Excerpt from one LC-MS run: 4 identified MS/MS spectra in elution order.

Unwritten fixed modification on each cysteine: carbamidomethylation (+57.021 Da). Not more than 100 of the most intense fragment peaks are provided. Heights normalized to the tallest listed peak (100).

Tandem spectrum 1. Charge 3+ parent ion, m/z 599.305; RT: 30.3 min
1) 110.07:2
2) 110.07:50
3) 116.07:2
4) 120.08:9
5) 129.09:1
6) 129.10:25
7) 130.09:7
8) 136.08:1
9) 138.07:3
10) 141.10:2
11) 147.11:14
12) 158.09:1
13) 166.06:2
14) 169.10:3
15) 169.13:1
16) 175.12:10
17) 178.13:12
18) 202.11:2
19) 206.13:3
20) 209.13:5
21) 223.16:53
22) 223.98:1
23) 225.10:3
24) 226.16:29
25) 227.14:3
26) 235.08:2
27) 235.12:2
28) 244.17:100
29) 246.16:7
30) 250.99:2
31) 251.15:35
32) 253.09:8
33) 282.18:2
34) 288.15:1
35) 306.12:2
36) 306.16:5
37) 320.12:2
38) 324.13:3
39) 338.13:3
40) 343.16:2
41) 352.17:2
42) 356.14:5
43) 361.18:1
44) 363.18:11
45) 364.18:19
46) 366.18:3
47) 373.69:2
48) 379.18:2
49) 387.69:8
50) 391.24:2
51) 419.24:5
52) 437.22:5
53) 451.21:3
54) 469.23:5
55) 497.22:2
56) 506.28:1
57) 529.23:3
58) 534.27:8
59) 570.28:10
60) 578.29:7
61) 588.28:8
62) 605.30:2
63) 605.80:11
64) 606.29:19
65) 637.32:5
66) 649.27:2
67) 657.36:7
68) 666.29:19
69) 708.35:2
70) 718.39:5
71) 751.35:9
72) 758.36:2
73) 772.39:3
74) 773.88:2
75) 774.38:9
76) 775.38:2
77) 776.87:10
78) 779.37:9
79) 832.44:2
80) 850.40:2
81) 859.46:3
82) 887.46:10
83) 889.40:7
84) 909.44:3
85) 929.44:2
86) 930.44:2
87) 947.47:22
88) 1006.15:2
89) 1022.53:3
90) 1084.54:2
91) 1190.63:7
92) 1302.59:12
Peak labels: y1 = 147.11 | y2 = 244.17 | y6 = 657.36 | y7 = 772.39 | y8 = 909.44 | y9 = 1022.53 | y11 = 1190.63 | b2 = 251.15 | b4 = 469.23 | b4^2 = 235.12 | b5 = 606.29 | b6^2 = 352.17 | b7 = 774.38 | b7^2 = 387.69 | b8 = 887.46 | b10^2 = 570.28 | b11^2 = 605.80 | b14^2 = 776.87 | y1-H2O = 129.10 | y1-NH3 = 130.09 | y2-H2O = 226.16 | y2-NH3 = 227.14 | b3-H2O = 364.18 | b4-H2O = 451.21 | b5-H2O = 588.28 | b6-H2O^2 = 343.16 | a2 = 223.16 | a5 = 578.29 | a8 = 859.46 | internal PA-CO = 141.10 | internal PA = 169.10 | internal SH = 225.10 | internal HD = 253.09 | internal PAL = 282.18 | internal HPA = 306.16 | internal HDA = 324.13 | internal MSH-H2O = 338.13 | internal MSH = 356.14 | internal LHD = 366.18 | internal HPAL = 419.24 | internal ALHD = 437.22 | internal PALHD = 534.27 | internal PALHDA = 605.30 | immonium H = 110.07
First choice: HIMSHPALHDALNDPK
Confidence in the match: firm, 99%
Also possible: none
Molecular formula: C78H122N24O23S; Theoretical neutral mass: 1794.8835 Da; Share of listed intensity explained: 72%; Measured neutral mass: 1794.893 Da; Residues the ladder does not order: H1-I2, M3-S4, L12-D14

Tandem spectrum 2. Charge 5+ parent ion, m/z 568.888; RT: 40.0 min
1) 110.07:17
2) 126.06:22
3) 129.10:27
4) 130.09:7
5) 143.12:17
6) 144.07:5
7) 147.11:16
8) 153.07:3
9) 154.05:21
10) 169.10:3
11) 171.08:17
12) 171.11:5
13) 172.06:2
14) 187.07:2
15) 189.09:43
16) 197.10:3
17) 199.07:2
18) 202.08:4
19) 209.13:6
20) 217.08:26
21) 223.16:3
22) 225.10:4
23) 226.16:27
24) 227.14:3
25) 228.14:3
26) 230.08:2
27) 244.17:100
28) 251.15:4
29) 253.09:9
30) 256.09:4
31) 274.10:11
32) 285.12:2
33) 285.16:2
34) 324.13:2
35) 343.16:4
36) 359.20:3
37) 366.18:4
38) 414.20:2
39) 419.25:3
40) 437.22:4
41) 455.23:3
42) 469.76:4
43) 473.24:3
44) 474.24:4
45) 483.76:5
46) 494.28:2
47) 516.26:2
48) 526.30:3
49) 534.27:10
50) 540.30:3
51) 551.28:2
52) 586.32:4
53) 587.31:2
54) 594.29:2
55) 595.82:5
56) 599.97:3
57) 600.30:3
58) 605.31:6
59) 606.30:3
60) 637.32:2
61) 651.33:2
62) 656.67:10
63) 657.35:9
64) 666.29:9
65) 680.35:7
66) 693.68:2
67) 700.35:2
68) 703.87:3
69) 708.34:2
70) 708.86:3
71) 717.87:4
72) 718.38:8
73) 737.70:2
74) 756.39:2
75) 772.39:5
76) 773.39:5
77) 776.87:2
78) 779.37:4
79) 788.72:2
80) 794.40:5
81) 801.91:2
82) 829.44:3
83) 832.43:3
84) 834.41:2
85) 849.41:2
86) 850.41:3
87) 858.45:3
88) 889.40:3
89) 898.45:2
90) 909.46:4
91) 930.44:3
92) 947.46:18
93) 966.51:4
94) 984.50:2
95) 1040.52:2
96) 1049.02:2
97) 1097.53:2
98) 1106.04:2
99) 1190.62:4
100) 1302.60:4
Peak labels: y1 = 147.11 | y2 = 244.17 | y3 = 359.20 | y4 = 473.24 | y5 = 586.32 | y7 = 772.39 | y8^2 = 455.23 | y11 = 1190.62 | y11^2 = 595.82 | y14^2 = 773.39 | y16^2 = 898.45 | y18^3 = 680.35 | b2 = 217.08 | b3 = 274.10 | y1-H2O = 129.10 | y1-NH3 = 130.09 | y2-H2O = 226.16 | y2-NH3 = 227.14 | y11-NH3^2 = 587.31 | y17-NH3^2 = 947.46 | b2-H2O = 199.07 | b3-H2O = 256.09 | a2 = 189.09 | internal GL-CO = 143.12 | internal PA = 169.10 | internal GL = 171.11 | internal EG = 187.07 | internal SH-CO = 197.10 | internal NS = 202.08 | internal HI-CO = 223.16 | internal SH = 225.10 | internal LN = 228.14 | internal ND = 230.08 | internal HI = 251.15 | internal DH = 253.09 | internal GLN = 285.16 | internal LND = 343.16 | internal DHI = 366.18 | internal EGLN = 414.20 | internal ALHD = 437.22 | internal LKDH = 494.28 | internal PALHD = 534.27 | internal PALHDA = 605.31 | immonium H = 110.07
First choice: SEGLNSTLKDHIMSHPALHDALNDPK
Confidence in the match: firm, 99%
Also possible: none
Molecular formula: C121H194N36O41S; Theoretical neutral mass: 2839.3923 Da; Share of listed intensity explained: 65%; Measured neutral mass: 2839.404 Da; Residues the ladder does not order: S1-E2, L4-L8, K9-D10, H11-I12, M13-H15, P16-L18, D20-A21

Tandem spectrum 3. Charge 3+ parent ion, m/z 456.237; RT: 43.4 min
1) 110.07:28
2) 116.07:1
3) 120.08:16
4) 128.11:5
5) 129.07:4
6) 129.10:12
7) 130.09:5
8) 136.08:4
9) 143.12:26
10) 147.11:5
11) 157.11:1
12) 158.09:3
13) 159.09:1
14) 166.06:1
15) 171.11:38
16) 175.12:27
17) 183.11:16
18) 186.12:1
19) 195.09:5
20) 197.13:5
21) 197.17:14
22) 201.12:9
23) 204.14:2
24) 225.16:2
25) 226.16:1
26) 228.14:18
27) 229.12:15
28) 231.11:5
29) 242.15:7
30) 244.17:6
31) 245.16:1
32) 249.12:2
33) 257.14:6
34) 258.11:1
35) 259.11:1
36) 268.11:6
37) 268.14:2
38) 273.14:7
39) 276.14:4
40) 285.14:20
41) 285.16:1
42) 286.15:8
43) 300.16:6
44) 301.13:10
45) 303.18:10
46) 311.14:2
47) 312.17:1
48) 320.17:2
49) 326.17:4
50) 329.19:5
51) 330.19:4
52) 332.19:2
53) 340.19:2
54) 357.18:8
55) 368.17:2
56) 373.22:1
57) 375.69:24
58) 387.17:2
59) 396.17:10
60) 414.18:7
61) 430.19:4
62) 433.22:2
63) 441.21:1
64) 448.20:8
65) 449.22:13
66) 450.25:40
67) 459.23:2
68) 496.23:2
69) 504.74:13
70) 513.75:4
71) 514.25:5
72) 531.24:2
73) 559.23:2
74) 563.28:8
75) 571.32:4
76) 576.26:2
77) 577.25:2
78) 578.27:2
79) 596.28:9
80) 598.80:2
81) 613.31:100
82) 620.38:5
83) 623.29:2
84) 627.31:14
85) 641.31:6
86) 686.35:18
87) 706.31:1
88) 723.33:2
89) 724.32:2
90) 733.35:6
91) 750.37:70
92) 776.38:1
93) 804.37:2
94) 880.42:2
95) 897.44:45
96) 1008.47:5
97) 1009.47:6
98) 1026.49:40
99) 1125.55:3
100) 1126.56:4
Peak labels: y1 = 175.12 | y2 = 303.18 | y3 = 450.25 | y4 = 613.31 | y5 = 750.37 | y5^2 = 375.69 | y6 = 897.44 | y6^2 = 449.22 | y7 = 1026.49 | y7^2 = 513.75 | y8 = 1125.55 | y8^2 = 563.28 | y9^2 = 598.80 | y10^2 = 627.31 | b2 = 171.11 | b3 = 242.15 | b8^2 = 459.23 | y1-H2O = 157.11 | y1-NH3 = 158.09 | y2-NH3 = 286.15 | y3-NH3 = 433.22 | y4-NH3 = 596.28 | y5-NH3 = 733.35 | y6-NH3 = 880.42 | y7-H2O = 1008.47 | y7-H2O^2 = 504.74 | a2 = 143.12 | internal GA = 129.07 | internal VE-CO = 201.12 | internal GAV = 228.14 | internal VE = 229.12 | internal FH-CO = 257.14 | internal HY-CO = 273.14 | internal FQ = 276.14 | internal FH = 285.14 | internal AVE = 300.16 | internal HY = 301.13 | internal YF = 311.14 | internal GAVE = 357.18 | internal EFH-H2O = 396.17 | internal EFH = 414.18 | internal FHY = 448.20 | internal HYFQ = 576.26 | immonium H = 110.07 | immonium F = 120.08 | immonium Y = 136.08 | y7-H2O+i = 1009.47 | y8+i = 1126.56
First choice: LGAVEFHYFQR
Confidence in the match: firm, 99%
Also possible: none
Molecular formula: C65H91N17O16; Theoretical neutral mass: 1365.6830 Da; Share of listed intensity explained: 79%; Measured neutral mass: 1365.689 Da; Residues the ladder does not order: none

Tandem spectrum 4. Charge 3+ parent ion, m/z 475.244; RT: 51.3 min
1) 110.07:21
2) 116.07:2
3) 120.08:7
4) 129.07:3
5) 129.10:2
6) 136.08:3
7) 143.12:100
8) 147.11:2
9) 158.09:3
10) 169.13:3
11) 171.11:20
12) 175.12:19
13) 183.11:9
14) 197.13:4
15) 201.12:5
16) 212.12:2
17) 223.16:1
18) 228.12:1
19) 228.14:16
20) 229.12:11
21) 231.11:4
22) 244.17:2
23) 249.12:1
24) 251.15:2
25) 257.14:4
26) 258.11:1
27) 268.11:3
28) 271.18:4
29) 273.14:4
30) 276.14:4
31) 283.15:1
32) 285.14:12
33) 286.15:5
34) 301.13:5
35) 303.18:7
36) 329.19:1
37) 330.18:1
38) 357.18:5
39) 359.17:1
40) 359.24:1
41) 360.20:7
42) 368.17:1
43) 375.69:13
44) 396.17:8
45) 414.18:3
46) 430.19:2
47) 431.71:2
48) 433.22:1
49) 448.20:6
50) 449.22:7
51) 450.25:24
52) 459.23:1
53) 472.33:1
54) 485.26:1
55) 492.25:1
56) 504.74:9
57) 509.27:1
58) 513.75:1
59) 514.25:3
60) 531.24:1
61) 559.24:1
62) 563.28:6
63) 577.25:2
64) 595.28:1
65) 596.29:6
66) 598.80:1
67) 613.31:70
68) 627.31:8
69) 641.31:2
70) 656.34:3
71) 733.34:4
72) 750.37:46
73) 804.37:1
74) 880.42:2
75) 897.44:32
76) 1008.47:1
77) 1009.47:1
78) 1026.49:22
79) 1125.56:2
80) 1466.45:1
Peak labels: y1 = 175.12 | y2 = 303.18 | y3 = 450.25 | y4 = 613.31 | y5 = 750.37 | y5^2 = 375.69 | y6 = 897.44 | y6^2 = 449.22 | y7 = 1026.49 | y7^2 = 513.75 | y8 = 1125.56 | y8^2 = 563.28 | y9^2 = 598.80 | y10^2 = 627.31 | b2 = 171.11 | b3 = 228.14 | y1-NH3 = 158.09 | y2-NH3 = 286.15 | y3-NH3 = 433.22 | y4-NH3 = 596.29 | y5-NH3 = 733.34 | y6-NH3 = 880.42 | y7-H2O = 1008.47 | y7-NH3 = 1009.47 | y7-H2O^2 = 504.74 | b7-H2O = 656.34 | a2 = 143.12 | internal GA = 129.07 | internal VE-CO = 201.12 | internal VE = 229.12 | internal FH-CO = 257.14 | internal HY-CO = 273.14 | internal FQ = 276.14 | internal FH = 285.14 | internal HY = 301.13 | internal GAVE = 357.18 | internal EFH-H2O = 396.17 | internal EFH = 414.18 | internal FHY = 448.20 | immonium H = 110.07 | immonium F = 120.08 | immonium Y = 136.08
First choice: GLGAVEFHYFQR
Confidence in the match: firm, 99%
Also possible: none
Molecular formula: C67H94N18O17; Theoretical neutral mass: 1422.7044 Da; Share of listed intensity explained: 87%; Measured neutral mass: 1422.710 Da; Residues the ladder does not order: G1-L2

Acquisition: The sample is from Homo sapiens. Fragmentation: HCD.